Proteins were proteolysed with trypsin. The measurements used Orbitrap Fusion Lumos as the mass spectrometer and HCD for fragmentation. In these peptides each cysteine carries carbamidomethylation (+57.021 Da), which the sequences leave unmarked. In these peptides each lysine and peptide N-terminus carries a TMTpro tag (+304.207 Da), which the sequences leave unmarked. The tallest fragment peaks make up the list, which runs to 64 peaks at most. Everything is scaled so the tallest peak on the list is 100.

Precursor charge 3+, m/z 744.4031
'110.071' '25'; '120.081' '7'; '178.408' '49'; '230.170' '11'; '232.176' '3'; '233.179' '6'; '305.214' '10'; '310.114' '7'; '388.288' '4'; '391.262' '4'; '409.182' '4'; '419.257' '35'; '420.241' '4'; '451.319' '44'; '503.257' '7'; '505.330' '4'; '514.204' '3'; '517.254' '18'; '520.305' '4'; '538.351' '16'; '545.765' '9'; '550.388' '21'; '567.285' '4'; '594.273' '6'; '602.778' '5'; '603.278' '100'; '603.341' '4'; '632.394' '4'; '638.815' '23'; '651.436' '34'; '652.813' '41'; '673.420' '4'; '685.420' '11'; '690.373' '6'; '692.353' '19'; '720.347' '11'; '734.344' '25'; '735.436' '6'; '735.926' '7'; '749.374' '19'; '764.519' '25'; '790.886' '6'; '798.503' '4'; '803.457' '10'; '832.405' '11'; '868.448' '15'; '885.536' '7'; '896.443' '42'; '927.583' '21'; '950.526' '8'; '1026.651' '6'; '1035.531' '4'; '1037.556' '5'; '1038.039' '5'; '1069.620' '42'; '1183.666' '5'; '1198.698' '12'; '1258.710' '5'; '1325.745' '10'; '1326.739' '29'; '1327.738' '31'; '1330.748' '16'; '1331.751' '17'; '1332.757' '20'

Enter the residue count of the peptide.
16 amino acid residues.

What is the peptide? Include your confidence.
GSAGDGFHGDVYLTVK
Estimated confidence: 99%

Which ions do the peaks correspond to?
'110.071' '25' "immonium H"; '120.081' '7' "immonium F"; '178.408' '49' "none"; '230.170' '11' "none"; '232.176' '3' "none"; '233.179' '6' "none"; '305.214' '10' "whole tag"; '310.114' '7' "internal HGD"; '388.288' '4' "none"; '391.262' '4' "none"; '409.182' '4' "internal HGDV"; '419.257' '35' "none"; '420.241' '4' "none"; '451.319' '44' "y1"; '503.257' '7' "none"; '505.330' '4' "none"; '514.204' '3' "none"; '517.254' '18' "b8(2+)"; '520.305' '4' "b3"; '538.351' '16' "none"; '545.765' '9' "b9(2+)"; '550.388' '21' "y2"; '567.285' '4' "none"; '594.273' '6' "b10-H2O(2+)"; '602.778' '5' "none"; '603.278' '100' "b10(2+)"; '603.341' '4' "none"; '632.394' '4' "none"; '638.815' '23' "none"; '651.436' '34' "y3"; '652.813' '41' "b11(2+)"; '673.420' '4' "none"; '685.420' '11' "none"; '690.373' '6' "none"; '692.353' '19' "b5"; '720.347' '11' "none"; '734.344' '25' "b12(2+)"; '735.436' '6' "none"; '735.926' '7' "none"; '749.374' '19' "b6"; '764.519' '25' "y4"; '790.886' '6' "b13(2+)"; '798.503' '4' "none"; '803.457' '10' "none"; '832.405' '11' "b14-H2O(2+)"; '868.448' '15' "a7"; '885.536' '7' "none"; '896.443' '42' "b7"; '927.583' '21' "y5"; '950.526' '8' "none"; '1026.651' '6' "y6"; '1035.531' '4' "none"; '1037.556' '5' "none"; '1038.039' '5' "none"; '1069.620' '42' "none"; '1183.666' '5' "none"; '1198.698' '12' "y8"; '1258.710' '5' "none"; '1325.745' '10' "none"; '1326.739' '29' "none"; '1327.738' '31' "none"; '1330.748' '16' "none"; '1331.751' '17' "none"; '1332.757' '20' "none"

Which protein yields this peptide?
DNA ligase 3 (LIG3, P49916), residues 293 to 308.

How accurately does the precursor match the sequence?
From the calculated m/z, 744.4033, an error of -0.2 ppm follows.

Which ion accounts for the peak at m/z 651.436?
The ion at m/z 651.436 is y3, corresponding to the last 3 residues (TVK), charge 1+.